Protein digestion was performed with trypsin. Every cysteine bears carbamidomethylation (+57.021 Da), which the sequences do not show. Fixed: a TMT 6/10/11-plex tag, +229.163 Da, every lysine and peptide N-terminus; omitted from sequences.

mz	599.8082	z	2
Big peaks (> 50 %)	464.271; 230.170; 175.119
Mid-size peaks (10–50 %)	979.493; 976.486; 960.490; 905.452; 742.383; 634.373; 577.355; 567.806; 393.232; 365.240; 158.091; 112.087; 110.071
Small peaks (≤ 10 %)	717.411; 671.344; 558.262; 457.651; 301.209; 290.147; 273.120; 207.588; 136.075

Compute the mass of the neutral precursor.
The value is 1197.602 Da, the product of (m/z − 1.00728) and 2.

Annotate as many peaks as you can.
175.119 = y(1), 290.147 = y(2), 393.232 = b(1), 464.271 = b(2), 577.355 = b(3), 634.373 = b(4), 158.091 = y(1)-NH3, 273.120 = y(2)-NH3, 558.262 = y(5)-CH4SO, 671.344 = y(6)-CH4SO, 742.383 = y(7)-CH4SO, 717.411 = b(5)-CH4SO, 365.240 = a(1), 567.806 = p-CH4SO^2, 112.087 = Imm-R-NH3, 136.075 = Imm-Y, 230.170 = tag ion

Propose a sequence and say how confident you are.
YALGM(+15.99)QDR
Est. probability: 99%